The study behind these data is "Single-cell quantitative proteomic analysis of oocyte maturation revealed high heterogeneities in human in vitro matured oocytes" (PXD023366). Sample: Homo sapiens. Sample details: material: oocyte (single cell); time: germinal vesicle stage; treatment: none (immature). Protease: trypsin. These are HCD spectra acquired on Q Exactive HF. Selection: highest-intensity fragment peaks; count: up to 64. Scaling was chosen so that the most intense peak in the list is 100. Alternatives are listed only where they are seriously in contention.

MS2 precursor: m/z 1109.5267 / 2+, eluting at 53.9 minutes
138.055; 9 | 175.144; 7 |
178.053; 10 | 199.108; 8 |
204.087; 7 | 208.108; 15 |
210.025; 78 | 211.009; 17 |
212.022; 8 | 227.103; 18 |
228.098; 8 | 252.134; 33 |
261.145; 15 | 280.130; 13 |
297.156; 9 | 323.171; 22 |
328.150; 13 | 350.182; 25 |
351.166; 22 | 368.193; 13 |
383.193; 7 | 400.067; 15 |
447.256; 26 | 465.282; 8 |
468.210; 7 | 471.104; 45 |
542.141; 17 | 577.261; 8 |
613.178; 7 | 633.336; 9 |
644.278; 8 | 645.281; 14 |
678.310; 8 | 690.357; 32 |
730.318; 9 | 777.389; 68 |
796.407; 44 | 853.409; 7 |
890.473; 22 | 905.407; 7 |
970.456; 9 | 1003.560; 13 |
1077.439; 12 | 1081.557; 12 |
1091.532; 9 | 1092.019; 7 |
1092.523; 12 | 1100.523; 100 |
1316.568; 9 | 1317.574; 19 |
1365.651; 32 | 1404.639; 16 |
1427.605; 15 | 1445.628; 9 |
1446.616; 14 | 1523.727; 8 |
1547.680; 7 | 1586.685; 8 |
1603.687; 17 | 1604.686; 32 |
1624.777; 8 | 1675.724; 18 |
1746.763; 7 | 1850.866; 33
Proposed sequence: QPAAPETSAPVNSGDPTTTILE, carrying a sodium ion in place of a proton (+21.982 Da) at an undetermined site - 40%
Measured neutral mass: 2217.039 Da
Annotated peaks:
138.055; 9 <unknown> | 175.144; 7 <unknown> |
178.053; 10 <unknown> | 199.108; 8 <unknown> |
204.087; 7 <unknown> | 208.108; 15 <b2-H2O> |
210.025; 78 <unknown> | 211.009; 17 <unknown> |
212.022; 8 <unknown> | 227.103; 18 <unknown> |
228.098; 8 <unknown> | 252.134; 33 <unknown> |
261.145; 15 <y2> | 280.130; 13 <b3-NH3> |
297.156; 9 <b3> | 323.171; 22 <unknown> |
328.150; 13 <PET internal> | 350.182; 25 <b4-H2O> |
351.166; 22 <b4-NH3> | 368.193; 13 <b4> |
383.193; 7 <unknown> | 400.067; 15 <unknown> |
447.256; 26 <unknown> | 465.282; 8 <unknown> |
468.210; 7 <unknown> | 471.104; 45 <unknown> |
542.141; 17 <unknown> | 577.261; 8 <b6-NH3> |
613.178; 7 <unknown> | 633.336; 9 <unknown> |
644.278; 8 <unknown> | 645.281; 14 <unknown> |
678.310; 8 <b7-NH3> | 690.357; 32 <unknown> |
730.318; 9 <unknown> | 777.389; 68 <unknown> |
796.407; 44 <unknown> | 853.409; 7 <b9> |
890.473; 22 <unknown> | 905.407; 7 <unknown> |
970.456; 9 <unknown> | 1003.560; 13 <unknown> |
1077.439; 12 <unknown> | 1081.557; 12 <unknown> |
1091.532; 9 <unknown> | 1092.019; 7 <unknown> |
1092.523; 12 <unknown> | 1100.523; 100 <parent-H2O²⁺> |
1316.568; 9 <unknown> | 1317.574; 19 <unknown> |
1365.651; 32 <y13> | 1404.639; 16 <unknown> |
1427.605; 15 <b15-NH3> | 1445.628; 9 <unknown> |
1446.616; 14 <unknown> | 1523.727; 8 <y15> |
1547.680; 7 <unknown> | 1586.685; 8 <unknown> |
1603.687; 17 <unknown> | 1604.686; 32 <unknown> |
1624.777; 8 <y16> | 1675.724; 18 <unknown> |
1746.763; 7 <unknown> | 1850.866; 33 <y18>